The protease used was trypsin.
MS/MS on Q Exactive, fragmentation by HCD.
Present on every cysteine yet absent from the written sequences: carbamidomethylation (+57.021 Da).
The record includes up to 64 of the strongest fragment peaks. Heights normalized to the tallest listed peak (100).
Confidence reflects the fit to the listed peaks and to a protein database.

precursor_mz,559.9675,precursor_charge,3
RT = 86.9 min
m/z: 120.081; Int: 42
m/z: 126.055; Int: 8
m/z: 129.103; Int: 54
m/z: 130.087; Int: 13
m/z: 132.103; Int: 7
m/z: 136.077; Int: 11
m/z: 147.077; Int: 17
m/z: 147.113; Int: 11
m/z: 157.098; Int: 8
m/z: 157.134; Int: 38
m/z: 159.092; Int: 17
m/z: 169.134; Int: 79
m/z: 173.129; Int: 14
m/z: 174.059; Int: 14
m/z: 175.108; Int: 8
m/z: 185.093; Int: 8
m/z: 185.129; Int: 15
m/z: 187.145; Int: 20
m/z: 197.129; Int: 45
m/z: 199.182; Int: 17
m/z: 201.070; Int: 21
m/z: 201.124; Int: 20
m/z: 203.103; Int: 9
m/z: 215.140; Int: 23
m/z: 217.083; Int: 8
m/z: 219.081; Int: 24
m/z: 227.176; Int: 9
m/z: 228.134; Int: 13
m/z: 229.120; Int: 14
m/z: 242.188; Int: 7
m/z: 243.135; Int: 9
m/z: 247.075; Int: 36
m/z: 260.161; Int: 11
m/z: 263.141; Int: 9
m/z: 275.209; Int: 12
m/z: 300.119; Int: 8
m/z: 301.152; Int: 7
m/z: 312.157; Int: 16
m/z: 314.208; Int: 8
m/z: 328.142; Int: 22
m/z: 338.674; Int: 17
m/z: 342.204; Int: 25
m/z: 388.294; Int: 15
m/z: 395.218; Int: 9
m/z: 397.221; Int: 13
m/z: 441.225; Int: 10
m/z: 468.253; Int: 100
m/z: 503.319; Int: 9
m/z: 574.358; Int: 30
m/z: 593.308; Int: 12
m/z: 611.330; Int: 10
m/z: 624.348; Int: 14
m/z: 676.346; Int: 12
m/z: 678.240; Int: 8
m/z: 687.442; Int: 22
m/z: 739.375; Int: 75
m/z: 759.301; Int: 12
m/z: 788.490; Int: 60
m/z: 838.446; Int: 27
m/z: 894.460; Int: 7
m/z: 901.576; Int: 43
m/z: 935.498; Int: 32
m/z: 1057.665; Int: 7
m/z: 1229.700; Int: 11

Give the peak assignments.
147.113 y1 +K | 275.209 y2 +K | 388.294 y3 +L | 503.319 y4 +D | 574.358 y5 +A | 687.442 y6 +I | 788.490 y7 +T | 901.576 y8 +I | 1057.665 y10 +GV | 1229.700 y12 +GD | 247.075 b2 +MD | 678.240 b7 | 129.103 y1-H2O | 130.087 y1-NH3 | 759.301 b8-H2O | 219.081 a2 | 314.208 VIT internal

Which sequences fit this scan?
MDTTGDGVITIADLKK, probability 99%

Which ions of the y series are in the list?
y1, y2, y3, y4, y5, y6, y7, y8, y10 and y12.